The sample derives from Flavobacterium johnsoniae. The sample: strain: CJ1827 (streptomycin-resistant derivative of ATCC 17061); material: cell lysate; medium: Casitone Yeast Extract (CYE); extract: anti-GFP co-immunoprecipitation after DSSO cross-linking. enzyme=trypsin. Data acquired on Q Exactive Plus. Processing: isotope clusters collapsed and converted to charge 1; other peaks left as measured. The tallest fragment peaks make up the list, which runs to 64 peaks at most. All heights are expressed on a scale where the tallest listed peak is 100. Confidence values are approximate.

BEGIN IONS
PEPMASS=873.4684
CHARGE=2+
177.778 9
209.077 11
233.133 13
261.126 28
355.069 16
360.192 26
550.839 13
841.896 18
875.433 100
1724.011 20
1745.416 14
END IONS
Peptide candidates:
- M[Oxidation]LVWVILPPNFDASK [tentative]
Neutral mass: 1744.922 Da
Fragment annotation: {"233.133": "a2", "261.126": "b2", "360.192": "b3", "875.433": "y8"}